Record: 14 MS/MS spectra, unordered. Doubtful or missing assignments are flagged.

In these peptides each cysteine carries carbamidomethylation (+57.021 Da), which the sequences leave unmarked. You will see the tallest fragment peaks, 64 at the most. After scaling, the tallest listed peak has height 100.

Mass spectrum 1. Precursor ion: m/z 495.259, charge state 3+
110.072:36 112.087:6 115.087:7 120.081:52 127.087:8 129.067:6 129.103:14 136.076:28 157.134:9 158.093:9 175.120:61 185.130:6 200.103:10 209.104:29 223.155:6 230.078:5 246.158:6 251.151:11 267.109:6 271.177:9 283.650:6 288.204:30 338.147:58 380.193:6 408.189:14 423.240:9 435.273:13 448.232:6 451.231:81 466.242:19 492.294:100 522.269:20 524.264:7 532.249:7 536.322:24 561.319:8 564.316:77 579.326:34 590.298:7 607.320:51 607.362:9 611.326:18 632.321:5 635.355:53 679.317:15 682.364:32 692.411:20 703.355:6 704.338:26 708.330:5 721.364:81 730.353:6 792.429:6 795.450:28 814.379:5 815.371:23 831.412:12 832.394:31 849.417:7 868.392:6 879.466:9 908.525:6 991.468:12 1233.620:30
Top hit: AHELLAQNN(+0.98)GFIR (confident)
Annotation: 110.07 = H immonium, 112.09 = R-NH3 immonium, 120.08 = F immonium, 157.13 = internal LA-CO, 158.09 = y(1)-NH3, 175.12 = y(1), 185.13 = internal LA, 200.10 = internal AQ, 209.10 = b(2), 230.08 = internal NN(+0.98), 267.11 = internal HE, 271.18 = y(2)-NH3, 288.20 = y(2), 338.15 = b(3), 380.19 = internal HEL, 435.27 = y(3), 451.23 = b(4), 492.29 = y(4), 536.32 = a(5), 564.32 = b(5), 590.30 = y(5)-NH3, 607.32 = y(5), 607.36 = a(6), 635.36 = b(6), 704.34 = y(6)-NH3, 721.36 = y(6), 832.39 = y(7)-NH3, 849.42 = y(7)

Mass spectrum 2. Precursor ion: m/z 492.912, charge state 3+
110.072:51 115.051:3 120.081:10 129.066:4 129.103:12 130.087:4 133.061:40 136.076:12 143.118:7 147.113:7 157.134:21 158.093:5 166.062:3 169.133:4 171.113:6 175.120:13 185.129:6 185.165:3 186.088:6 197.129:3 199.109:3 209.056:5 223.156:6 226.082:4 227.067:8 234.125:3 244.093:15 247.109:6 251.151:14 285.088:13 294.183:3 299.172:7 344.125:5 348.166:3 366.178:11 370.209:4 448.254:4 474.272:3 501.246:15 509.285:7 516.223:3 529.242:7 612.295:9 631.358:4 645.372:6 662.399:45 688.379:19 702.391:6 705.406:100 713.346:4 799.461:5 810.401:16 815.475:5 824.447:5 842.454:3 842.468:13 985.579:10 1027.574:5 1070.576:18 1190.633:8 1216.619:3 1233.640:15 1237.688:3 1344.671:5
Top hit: DQYDLHPVYK(+43.01)R (fairly confident)
Annotation: 110.07 = H immonium, 136.08 = Y immonium, 158.09 = y(1)-NH3, 169.13 = internal PV-CO, 175.12 = y(1), 197.13 = internal PV, 223.16 = internal LH-CO, 226.08 = b(2)-H2O, 227.07 = b(2)-NH3, 244.09 = b(2), 251.15 = internal LH, 366.18 = internal DLH, 509.29 = y(3), 529.24 = internal YDLH, 688.38 = y(5)-NH3, 705.41 = y(5), 842.47 = y(6), 1070.58 = y(8), 1216.62 = y(9)-NH3, 1233.64 = y(9), 1344.67 = y(10)-NH3

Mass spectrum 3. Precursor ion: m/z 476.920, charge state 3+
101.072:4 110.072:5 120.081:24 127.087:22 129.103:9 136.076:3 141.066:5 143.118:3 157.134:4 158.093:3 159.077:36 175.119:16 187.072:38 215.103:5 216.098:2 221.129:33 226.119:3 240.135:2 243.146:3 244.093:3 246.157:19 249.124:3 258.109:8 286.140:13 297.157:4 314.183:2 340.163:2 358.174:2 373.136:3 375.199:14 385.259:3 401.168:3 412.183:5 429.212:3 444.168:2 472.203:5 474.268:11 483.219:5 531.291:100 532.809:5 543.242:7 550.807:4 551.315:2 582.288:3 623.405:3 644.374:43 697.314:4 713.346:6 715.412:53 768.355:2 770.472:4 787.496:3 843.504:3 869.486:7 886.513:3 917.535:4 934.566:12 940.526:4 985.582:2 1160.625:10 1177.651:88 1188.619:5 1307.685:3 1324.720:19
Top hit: DAVDAAK(+43.01)ALGVEAR (fairly confident)
Annotation: 158.09 = y(1)-NH3, 159.08 = a(2), 175.12 = y(1), 187.07 = b(2), 215.10 = internal VD, 243.15 = internal AK(+43.01), 246.16 = y(2), 258.11 = internal DAA, 286.14 = b(3), 314.18 = internal AAK(+43.01), 358.17 = y(3)-NH3, 375.20 = y(3), 401.17 = b(4), 429.21 = internal DAAK(+43.01), 472.20 = b(5), 474.27 = y(4), 531.29 = y(5), 543.24 = b(6), 644.37 = y(6), 697.31 = b(7)-NH3, 715.41 = y(7), 768.36 = b(8)-NH3, 869.49 = y(8)-NH3, 886.51 = y(8), 940.53 = y(9)-NH3

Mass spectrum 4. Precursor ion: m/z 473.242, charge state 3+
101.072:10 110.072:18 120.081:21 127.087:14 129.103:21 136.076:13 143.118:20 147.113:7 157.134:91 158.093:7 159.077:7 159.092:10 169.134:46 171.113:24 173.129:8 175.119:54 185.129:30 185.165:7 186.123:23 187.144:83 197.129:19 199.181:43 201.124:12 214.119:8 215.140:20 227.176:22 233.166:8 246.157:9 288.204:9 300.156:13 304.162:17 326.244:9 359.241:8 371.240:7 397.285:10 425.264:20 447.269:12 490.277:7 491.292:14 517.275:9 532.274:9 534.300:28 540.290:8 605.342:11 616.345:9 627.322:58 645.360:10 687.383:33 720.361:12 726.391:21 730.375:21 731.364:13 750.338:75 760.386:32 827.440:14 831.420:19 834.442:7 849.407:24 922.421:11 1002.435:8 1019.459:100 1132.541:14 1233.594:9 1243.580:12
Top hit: GKHEFSSIEVER (tentative)
Annotation: 110.07 = H immonium, 120.08 = F immonium, 158.09 = y(1)-NH3, 175.12 = y(1), 186.12 = b(2), 300.16 = b(5)++, 304.16 = y(2), 532.27 = y(4), 645.36 = y(5), 1243.58 = b(11)

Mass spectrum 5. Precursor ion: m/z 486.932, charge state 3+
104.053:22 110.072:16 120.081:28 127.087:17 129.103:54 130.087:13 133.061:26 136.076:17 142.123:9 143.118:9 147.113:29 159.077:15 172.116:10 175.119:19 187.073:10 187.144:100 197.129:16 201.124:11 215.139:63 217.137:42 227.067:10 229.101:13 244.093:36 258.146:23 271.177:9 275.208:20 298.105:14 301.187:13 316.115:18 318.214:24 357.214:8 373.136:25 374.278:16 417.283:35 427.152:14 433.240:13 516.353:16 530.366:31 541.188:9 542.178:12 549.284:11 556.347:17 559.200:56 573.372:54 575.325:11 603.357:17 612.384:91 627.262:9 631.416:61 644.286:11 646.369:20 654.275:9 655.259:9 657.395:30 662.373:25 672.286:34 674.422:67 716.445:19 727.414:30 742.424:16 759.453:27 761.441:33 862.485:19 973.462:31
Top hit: DQEGEIITGVVK(+43.01)K (fairly confident)
Annotation: 129.10 = y(1)-H2O, 130.09 = y(1)-NH3, 147.11 = y(1), 227.07 = b(2)-NH3, 244.09 = b(2), 258.15 = internal TGV, 298.11 = internal EGE-H2O, 301.19 = y(2)-NH3, 316.12 = internal EGE, 318.21 = y(2), 357.21 = internal TGVV, 373.14 = b(3), 417.28 = y(3), 516.35 = y(4), 541.19 = b(5)-H2O, 542.18 = b(5)-NH3, 556.35 = y(5)-NH3, 559.20 = b(5), 573.37 = y(5), 644.29 = a(6), 654.28 = b(6)-H2O, 655.26 = b(6)-NH3, 657.40 = y(6)-NH3, 672.29 = b(6), 674.42 = y(6)

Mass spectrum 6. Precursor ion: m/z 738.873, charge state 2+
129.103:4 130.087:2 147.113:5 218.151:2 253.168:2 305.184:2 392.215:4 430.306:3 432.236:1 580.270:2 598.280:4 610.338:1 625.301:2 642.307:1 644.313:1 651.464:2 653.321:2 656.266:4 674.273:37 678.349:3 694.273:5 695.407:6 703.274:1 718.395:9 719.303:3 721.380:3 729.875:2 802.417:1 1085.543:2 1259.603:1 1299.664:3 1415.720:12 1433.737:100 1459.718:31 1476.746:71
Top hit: LREGNSAGK(+43.01)ESSAK (doubtful)
Annotation: 129.10 = y(1)-H2O, 130.09 = y(1)-NH3, 147.11 = y(1), 218.15 = y(2), 253.17 = b(2)-NH3, 305.18 = y(3), 392.22 = y(4), 729.88 = parent-H2O++, 1085.54 = b(10), 1259.60 = b(12), 1476.75 = parent

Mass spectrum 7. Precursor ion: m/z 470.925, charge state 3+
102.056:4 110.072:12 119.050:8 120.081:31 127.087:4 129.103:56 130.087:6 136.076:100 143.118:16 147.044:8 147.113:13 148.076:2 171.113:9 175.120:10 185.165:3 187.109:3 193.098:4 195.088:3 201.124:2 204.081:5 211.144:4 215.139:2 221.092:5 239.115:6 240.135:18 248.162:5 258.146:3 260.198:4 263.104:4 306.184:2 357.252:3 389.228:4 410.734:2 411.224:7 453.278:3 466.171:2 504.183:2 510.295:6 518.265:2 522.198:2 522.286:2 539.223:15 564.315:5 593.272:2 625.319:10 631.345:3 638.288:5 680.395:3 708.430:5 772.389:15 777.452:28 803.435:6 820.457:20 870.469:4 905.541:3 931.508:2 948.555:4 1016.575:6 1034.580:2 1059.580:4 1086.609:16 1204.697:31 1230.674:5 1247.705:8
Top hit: unassigned

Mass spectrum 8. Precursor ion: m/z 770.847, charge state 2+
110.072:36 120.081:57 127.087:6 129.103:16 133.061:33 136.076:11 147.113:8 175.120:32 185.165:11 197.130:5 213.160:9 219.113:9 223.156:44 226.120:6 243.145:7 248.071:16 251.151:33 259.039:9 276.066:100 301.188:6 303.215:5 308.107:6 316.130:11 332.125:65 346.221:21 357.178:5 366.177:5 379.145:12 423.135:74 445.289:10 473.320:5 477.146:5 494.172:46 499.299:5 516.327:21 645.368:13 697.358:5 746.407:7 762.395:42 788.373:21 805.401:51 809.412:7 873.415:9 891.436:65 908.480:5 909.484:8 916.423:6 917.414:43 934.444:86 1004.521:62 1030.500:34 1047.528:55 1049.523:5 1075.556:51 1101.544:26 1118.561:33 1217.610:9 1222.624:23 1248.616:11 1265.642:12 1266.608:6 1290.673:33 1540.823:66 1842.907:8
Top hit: DCFALECEAVK(+43.01)R (fairly confident)
Annotation: 120.08 = F immonium, 175.12 = y(1), 219.11 = internal FA, 248.07 = a(2), 276.07 = b(2), 308.11 = internal CF, 346.22 = y(2), 379.15 = internal CFA, 423.14 = b(3), 445.29 = y(3), 494.17 = b(4), 499.30 = y(4)-NH3, 516.33 = y(4), 645.37 = y(5), 788.37 = y(6)-NH3, 805.40 = y(6), 917.41 = y(7)-NH3, 934.44 = y(7), 1030.50 = y(8)-NH3, 1047.53 = y(8), 1101.54 = y(9)-NH3, 1118.56 = y(9), 1248.62 = y(10)-NH3, 1265.64 = y(10)

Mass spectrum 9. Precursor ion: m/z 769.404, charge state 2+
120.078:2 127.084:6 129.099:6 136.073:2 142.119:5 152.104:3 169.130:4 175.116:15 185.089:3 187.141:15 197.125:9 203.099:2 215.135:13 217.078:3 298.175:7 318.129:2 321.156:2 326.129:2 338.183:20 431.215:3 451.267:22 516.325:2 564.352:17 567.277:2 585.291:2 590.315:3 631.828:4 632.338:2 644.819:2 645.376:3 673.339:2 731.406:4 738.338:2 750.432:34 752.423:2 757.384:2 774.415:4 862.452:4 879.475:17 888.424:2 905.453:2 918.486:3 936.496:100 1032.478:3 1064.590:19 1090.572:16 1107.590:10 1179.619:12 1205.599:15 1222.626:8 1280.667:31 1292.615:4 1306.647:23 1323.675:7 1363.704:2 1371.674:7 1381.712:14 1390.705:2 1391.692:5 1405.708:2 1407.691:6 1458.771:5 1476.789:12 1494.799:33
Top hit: LTTDK(+43.01)GEWLLYR (fairly confident)
Annotation: 298.18 = b(3)-H2O, 318.13 = internal TTD, 321.16 = y(2)-NH3, 338.18 = y(2), 431.22 = b(4), 451.27 = y(3), 564.35 = y(4), 585.29 = b(5)-NH3, 673.34 = b(11)-H2O++, 750.43 = y(5), 862.45 = y(6)-NH3, 879.48 = y(6), 918.49 = y(7)-H2O, 936.50 = y(7), 1090.57 = y(8)-NH3, 1107.59 = y(8), 1205.60 = y(9)-NH3, 1222.63 = y(9), 1306.65 = y(10)-NH3, 1323.68 = y(10), 1363.70 = b(11), 1407.69 = y(11)-NH3

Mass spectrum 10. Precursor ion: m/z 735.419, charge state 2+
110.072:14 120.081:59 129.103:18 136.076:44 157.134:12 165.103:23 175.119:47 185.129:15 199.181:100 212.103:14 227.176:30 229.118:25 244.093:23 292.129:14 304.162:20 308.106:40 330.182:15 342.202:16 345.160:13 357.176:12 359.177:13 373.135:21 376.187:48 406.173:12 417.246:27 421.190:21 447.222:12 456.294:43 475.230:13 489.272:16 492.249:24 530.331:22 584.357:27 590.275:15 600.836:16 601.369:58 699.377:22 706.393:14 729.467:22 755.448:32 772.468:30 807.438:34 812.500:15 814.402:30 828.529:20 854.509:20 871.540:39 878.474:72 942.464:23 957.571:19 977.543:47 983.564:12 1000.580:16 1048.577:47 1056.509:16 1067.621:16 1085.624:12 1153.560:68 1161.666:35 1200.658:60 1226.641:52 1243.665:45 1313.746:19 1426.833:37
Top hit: IIDQEVK(+43.01)ALIER (fairly confident)
Annotation: 175.12 = y(1), 199.18 = a(2), 227.18 = b(2), 304.16 = y(2), 342.20 = b(3), 357.18 = internal IDQ, 373.14 = internal DQE, 417.25 = y(3), 530.33 = y(4), 601.37 = y(5), 755.45 = y(6)-NH3, 772.47 = y(6), 854.51 = y(7)-NH3, 871.54 = y(7), 1000.58 = y(8), 1226.64 = y(10)-NH3, 1243.67 = y(10)

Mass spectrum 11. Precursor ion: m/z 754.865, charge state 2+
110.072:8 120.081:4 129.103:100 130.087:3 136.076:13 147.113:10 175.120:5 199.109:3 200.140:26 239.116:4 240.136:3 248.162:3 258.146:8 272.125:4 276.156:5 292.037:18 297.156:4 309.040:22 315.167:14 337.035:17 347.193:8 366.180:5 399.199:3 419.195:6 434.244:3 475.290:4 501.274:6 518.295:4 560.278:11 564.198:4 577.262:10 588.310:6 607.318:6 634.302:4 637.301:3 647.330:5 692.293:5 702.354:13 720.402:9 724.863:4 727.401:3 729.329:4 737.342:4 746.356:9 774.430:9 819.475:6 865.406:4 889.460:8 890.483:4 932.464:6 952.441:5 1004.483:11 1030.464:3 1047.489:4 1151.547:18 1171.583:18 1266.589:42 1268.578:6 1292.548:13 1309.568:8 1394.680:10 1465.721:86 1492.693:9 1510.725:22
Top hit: AKDFDDAVEK(+43.01)AEK (fairly confident)
Annotation: 120.08 = F immonium, 129.10 = y(1)-H2O, 130.09 = y(1)-NH3, 147.11 = y(1), 200.14 = b(2), 258.15 = y(2)-H2O, 276.16 = y(2), 297.16 = b(3)-H2O, 315.17 = b(3), 347.19 = y(3), 501.27 = y(4)-NH3, 518.30 = y(4), 577.26 = b(5), 647.33 = y(5), 692.29 = b(6), 746.36 = parent-NH3++, 932.46 = y(8), 1030.46 = y(9)-NH3, 1047.49 = y(9), 1292.55 = y(11)-NH3

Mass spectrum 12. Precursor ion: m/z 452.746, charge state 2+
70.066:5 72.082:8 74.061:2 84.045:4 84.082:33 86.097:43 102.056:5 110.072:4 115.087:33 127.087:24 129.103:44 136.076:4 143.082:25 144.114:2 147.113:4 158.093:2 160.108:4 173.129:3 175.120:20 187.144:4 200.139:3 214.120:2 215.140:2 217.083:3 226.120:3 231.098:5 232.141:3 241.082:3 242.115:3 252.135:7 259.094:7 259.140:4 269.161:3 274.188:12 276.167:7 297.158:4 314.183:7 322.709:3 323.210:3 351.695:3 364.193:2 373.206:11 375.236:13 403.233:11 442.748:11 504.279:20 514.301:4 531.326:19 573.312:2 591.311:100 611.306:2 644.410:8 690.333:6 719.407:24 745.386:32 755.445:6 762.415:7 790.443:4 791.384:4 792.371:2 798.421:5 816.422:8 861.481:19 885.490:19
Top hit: AAK(+43.01)SEVTR (fairly confident)
Annotation: 72.08 = V immonium, 74.06 = T immonium, 84.05 = E-H2O immonium, 102.06 = E immonium, 115.09 = a(2), 143.08 = b(2), 158.09 = y(1)-NH3, 175.12 = y(1), 217.08 = internal SE, 259.14 = y(2)-NH3, 276.17 = y(2), 297.16 = b(3)-NH3, 314.18 = b(3), 375.24 = y(3), 504.28 = y(4), 591.31 = y(5), 745.39 = y(6)-NH3, 762.42 = y(6), 816.42 = y(7)-NH3

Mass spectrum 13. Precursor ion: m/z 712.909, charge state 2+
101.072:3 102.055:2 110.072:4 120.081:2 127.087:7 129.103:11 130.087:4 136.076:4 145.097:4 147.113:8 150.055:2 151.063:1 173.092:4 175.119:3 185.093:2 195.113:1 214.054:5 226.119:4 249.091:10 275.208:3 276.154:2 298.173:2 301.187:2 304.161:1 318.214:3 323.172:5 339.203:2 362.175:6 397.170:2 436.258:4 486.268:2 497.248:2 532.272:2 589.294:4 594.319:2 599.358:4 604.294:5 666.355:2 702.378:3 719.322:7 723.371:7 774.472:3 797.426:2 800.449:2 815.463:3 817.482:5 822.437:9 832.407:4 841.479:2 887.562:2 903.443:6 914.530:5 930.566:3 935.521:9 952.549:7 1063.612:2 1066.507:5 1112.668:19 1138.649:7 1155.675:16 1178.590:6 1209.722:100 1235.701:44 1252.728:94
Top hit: TAPPQISAEVLK(+43.01)K (fairly confident)
Annotation: 101.07 = Q immonium, 102.06 = E immonium, 129.10 = y(1)-H2O, 130.09 = y(1)-NH3, 145.10 = a(2), 147.11 = y(1), 173.09 = b(2), 301.19 = y(2)-NH3, 318.21 = y(2), 323.17 = internal PPQ, 339.20 = internal PQI, 436.26 = internal PPQI, 800.45 = y(7)-NH3, 817.48 = y(7), 930.57 = y(8), 1138.65 = y(10)-NH3, 1155.68 = y(10), 1235.70 = y(11)-NH3, 1252.73 = y(11)

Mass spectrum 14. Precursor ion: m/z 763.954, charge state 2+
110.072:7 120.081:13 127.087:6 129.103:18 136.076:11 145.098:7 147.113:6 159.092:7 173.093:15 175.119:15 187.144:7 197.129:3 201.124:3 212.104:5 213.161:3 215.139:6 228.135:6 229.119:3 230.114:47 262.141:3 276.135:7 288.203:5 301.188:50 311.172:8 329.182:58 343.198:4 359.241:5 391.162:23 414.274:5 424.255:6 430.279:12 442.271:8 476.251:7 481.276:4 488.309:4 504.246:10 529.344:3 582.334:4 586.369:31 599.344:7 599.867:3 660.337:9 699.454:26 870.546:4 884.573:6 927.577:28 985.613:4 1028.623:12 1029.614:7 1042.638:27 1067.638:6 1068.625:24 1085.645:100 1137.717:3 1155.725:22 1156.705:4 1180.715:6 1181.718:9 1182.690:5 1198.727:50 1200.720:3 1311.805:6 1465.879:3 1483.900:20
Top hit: TAGVIGTGK(+43.01)IGVAALR (fairly confident)
Annotation: 145.10 = a(2), 173.09 = b(2), 175.12 = y(1), 212.10 = b(3)-H2O, 213.16 = internal VI, 228.14 = internal AGV, 230.11 = b(3), 288.20 = y(2), 301.19 = a(4), 311.17 = b(4)-H2O, 329.18 = b(4), 359.24 = y(3), 414.27 = a(5), 424.26 = b(5)-H2O, 430.28 = y(4), 442.27 = b(5), 481.28 = b(6)-H2O, 529.34 = y(5), 586.37 = y(6), 599.87 = y(12)++, 699.45 = y(7), 870.55 = y(8), 927.58 = y(9), 1028.62 = y(10), 1067.64 = y(11)-H2O, 1068.63 = y(11)-NH3, 1085.65 = y(11), 1180.72 = y(12)-H2O, 1198.73 = y(12)

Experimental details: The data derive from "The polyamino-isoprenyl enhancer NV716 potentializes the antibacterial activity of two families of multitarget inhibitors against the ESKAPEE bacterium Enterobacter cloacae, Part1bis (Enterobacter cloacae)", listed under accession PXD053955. The sample was taken from Enterobacter cloacae. Digestion: trypsin. Instrument | Q Exactive Plus. The peak lists were processed by MaxQuant, which moves fragments of known charge to their 1+ m/z.